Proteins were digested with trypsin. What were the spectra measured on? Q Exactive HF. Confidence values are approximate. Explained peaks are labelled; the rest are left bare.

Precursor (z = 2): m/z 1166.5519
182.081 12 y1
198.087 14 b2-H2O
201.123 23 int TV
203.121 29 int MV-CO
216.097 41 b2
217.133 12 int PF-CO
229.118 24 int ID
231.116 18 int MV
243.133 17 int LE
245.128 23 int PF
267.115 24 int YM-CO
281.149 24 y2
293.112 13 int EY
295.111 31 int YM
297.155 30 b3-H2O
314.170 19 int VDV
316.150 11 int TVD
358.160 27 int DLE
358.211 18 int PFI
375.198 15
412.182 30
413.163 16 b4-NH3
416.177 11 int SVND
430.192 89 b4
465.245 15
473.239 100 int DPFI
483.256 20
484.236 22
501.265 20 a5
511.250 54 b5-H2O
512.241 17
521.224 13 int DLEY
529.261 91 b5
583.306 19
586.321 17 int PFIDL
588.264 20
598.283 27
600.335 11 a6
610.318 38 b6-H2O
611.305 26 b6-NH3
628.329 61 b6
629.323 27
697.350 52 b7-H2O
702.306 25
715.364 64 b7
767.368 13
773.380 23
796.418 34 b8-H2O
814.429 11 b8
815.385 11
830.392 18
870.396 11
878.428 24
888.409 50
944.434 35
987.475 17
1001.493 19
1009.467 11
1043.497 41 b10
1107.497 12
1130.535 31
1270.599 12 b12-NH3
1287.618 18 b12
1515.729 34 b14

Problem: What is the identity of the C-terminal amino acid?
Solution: Residue: tyrosine (Y).

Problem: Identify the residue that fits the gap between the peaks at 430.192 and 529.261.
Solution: Delta = 99.069; match: valine (V) (residue mass 99.068).

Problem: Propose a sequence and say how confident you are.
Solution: NTVDVVSVNDPFIDLEYMVY (prob. 99%)

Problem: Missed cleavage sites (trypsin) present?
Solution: None present.

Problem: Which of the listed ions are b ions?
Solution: b2, b4, b5, b6, b7, b8, b10, b12 and b14.